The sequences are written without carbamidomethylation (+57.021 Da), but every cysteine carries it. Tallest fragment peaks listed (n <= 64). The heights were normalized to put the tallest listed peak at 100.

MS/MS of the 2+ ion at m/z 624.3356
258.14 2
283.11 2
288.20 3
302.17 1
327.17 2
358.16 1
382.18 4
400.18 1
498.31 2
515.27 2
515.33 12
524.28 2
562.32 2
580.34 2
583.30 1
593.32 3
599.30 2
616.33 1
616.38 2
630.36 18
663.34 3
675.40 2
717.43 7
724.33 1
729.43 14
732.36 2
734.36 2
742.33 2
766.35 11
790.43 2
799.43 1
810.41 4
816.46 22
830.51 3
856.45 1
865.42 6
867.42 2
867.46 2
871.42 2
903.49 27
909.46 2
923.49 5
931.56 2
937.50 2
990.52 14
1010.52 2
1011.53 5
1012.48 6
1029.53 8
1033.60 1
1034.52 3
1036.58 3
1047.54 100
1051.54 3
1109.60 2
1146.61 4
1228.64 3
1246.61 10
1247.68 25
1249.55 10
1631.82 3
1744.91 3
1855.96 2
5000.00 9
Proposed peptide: TVGSSSVDNLLR
P(correct): 0.99
Modified residues: none; Chemical formula: C51H90N16O20; Error: +3.9 ppm; Intensity explained: 57%; Cleavages seen: 9 of 11; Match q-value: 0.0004; Precursor neutral mass: 1246.657 Da
Labelled peaks: 258.14 is b3; 288.20 is y2; 327.17 is b4-H2O; 498.31 is y4-NH3; 515.27 is y10-H2O 2+; 515.33 is y4; 630.36 is y5; 729.43 is y6; 799.43 is y7-NH3; 816.46 is y7; 903.49 is y8; 990.52 is y9; 1029.53 is y10-H2O; 1047.54 is y10; 1146.61 is y11
Likely interfering peptide: SFFVGNYEQR [z=2] - 382.18 is b3; 766.35 is y6; 865.42 is y7; 1012.48 is y8

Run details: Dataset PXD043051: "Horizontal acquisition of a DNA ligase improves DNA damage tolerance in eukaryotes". Species of origin: Adineta vaga. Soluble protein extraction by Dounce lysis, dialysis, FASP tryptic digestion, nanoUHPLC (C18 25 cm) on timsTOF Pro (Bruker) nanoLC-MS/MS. Sample conditions: material: whole animal soluble protein extract. Protease: trypsin. Instrument of acquisition: timsTOF Pro.